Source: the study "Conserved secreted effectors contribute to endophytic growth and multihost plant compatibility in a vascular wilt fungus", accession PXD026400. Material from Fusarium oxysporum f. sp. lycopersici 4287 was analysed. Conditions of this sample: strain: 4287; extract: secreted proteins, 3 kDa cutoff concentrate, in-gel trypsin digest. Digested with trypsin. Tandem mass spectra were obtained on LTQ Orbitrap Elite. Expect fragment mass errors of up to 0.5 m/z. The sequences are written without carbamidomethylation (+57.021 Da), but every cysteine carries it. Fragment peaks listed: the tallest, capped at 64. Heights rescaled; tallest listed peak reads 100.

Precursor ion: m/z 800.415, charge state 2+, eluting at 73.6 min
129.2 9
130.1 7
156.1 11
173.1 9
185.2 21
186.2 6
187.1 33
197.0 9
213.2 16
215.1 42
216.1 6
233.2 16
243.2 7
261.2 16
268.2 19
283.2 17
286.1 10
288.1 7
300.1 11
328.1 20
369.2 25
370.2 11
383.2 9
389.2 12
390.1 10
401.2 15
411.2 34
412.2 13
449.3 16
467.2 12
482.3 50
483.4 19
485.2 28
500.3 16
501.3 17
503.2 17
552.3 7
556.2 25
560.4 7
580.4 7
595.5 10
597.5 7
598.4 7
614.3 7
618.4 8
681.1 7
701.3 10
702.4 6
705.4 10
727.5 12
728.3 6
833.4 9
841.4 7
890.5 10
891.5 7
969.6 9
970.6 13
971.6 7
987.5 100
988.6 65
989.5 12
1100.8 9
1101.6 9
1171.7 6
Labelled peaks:
y1-18 129.2
a2 187.1
b2-18 197.0
b2 215.1
y2-18 243.2
y2 261.2
a3 300.1
b3 328.1
a4 401.2
b4-18 411.2
b4-18 13C 412.2
b5-18 482.3
b5-18 13C 483.4
y4-18 or y10-18^2+ 485.2
b5 500.3
y4 503.2
y5 618.4
y6 705.4
y8 833.4
y9 890.5
y10 987.5
y10 13C 988.6
y12 1171.7
Best match: DVLTALPGGASDIENK 99%
Modified residues: none
Bonds covered: 11 of 15
Protein match: Secreted protein (FOXG_12378, A0A0J9VPX1)
Protein positions: 29-44